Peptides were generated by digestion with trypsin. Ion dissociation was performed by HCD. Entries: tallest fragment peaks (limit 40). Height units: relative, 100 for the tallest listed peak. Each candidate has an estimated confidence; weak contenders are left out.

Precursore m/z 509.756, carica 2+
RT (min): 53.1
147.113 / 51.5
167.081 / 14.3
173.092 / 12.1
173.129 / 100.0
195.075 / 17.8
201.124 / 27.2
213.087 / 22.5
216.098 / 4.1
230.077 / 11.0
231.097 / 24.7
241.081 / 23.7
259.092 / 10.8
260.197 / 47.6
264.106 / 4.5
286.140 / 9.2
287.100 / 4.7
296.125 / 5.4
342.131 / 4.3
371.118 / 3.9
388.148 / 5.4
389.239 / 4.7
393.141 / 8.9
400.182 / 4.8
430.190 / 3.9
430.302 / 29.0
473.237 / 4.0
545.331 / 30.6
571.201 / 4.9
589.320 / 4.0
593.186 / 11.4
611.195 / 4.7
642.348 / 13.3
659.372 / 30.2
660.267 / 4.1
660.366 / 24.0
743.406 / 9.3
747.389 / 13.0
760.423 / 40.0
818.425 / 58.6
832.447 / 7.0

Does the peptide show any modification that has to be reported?
Nope.

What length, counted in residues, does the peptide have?
A total of 9 residues.

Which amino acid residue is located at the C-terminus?
Lysine, K.

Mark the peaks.
147.113,y1
260.197,y2
760.423,y7
545.331,y5
659.372,y6
430.302,y4
231.097,a2
241.081,b2-H2O
642.348,y6-NH3
230.077,internal ND
259.092,b2
286.140,internal DGI
388.148,internal TNDG
571.201,b5-H2O
400.182,internal NDGI
287.100,internal NDG
342.131,b3-H2O
216.098,internal TN

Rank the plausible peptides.
EETNDGILK, probability 99%
Looks chimeric with: TVASAAELEK, charge 2, m/z 509.77; its peaks: b2 201.124, y3 389.239, y5 589.320, y7 747.389, y8 818.425